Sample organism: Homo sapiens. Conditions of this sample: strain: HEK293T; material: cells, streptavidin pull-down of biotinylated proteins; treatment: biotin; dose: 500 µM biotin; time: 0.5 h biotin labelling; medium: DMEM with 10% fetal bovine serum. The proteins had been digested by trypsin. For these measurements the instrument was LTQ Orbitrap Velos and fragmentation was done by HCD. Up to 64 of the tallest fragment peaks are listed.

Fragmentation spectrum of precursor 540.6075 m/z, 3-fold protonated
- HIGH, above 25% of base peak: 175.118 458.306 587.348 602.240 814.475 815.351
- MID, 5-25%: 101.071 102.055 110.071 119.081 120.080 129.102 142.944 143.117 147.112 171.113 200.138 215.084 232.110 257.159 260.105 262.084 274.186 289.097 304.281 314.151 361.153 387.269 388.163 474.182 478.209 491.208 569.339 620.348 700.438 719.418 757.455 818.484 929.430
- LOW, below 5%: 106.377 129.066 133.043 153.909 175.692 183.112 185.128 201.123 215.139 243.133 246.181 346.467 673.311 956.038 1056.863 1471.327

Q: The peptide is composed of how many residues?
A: Peptide length = 13 residues.

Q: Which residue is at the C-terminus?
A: Arginine, written R.

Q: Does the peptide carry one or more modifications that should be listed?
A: Yes, it carries carbamidomethylation on C4 and carbamidomethylation on C7.

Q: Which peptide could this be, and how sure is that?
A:
* DRTC[Carbamidomethyl]RAC[Carbamidomethyl]LEALVR [near certain]

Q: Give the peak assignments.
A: 587.35 y5; 458.31 y4; 175.12 y1; 102.06 imm(E); 274.19 y2; 387.27 y3; 569.34 y5-H2O; 257.16 y2-NH3; 700.44 y6; 133.04 imm(C(cam))

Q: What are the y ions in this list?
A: y1, y2, y3, y4, y5 and y6.

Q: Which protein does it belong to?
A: Leucine-rich repeat-containing protein 14B (LRRC14B, A6NHZ5), residues 80 to 92.

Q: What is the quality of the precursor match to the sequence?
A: Calculated m/z: 540.6083; error: -1.5 ppm.

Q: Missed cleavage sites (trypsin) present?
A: 2 skipped, after R2 and R5.